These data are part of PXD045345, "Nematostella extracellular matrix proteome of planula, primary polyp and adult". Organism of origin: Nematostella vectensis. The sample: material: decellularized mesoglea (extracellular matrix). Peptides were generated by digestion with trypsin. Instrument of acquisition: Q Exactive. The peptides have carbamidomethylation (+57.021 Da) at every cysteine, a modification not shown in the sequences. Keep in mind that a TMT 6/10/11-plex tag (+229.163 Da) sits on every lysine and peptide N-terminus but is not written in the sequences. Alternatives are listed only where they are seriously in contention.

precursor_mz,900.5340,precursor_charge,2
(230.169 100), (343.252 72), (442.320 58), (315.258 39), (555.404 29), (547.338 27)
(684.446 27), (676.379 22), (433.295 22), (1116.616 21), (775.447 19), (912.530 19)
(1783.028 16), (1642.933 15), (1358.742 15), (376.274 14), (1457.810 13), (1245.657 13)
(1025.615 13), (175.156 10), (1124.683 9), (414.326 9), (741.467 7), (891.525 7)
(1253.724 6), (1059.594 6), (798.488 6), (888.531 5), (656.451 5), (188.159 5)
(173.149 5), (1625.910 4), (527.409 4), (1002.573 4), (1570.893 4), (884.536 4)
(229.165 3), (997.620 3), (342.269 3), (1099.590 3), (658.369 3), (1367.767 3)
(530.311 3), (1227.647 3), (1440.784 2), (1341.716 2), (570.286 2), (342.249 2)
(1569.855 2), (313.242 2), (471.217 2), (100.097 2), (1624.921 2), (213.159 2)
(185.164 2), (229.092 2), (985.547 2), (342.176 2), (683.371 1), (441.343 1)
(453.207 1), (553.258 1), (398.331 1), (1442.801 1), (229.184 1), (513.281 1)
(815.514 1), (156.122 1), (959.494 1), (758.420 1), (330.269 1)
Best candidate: IVLEGGNIVENGK
How sure: 70%
Could also be: IVIEGGNIVENGK (30%)
The sequence fits with Ile and with Leu.
Explained peaks, taking the likeliest candidate: 230.169 is cleaved tag | 343.252 is b1+ | 442.320 is b2+ | 315.258 is a1+ | 555.404 is b3+ | 547.338 is y3+ | 684.446 is b4+ | 676.379 is y4+ | 433.295 is y2+ | 1116.616 is y9+ | 775.447 is y5+ | 912.530 is b7+ | 1358.742 is y11+ | 376.274 is y1+ | 1457.810 is y12+ | 1245.657 is y10+ | 1025.615 is b8+ | 1124.683 is b9+ | 414.326 is a2+ | 741.467 is b5+ | 891.525 is p-H2O++ | 1253.724 is b10+ | 1059.594 is y8+ | 798.488 is b6+ | 888.531 is y6+ | 656.451 is a4+ | 527.409 is a3+ | 1002.573 is y7+ | 884.536 is a7+ | 997.620 is a8+ | 1099.590 is y9-NH3+ | 658.369 is y4-H2O+ | 1367.767 is b11+ | 1227.647 is y10-H2O+ | 1440.784 is y12-NH3+ | 1341.716 is y11-NH3+ | 213.159 is internal VL | 185.164 is internal VL-CO | 229.092 is internal GGN | 985.547 is y7-NH3+ | 342.176 is internal GGNI | 758.420 is y5-NH3+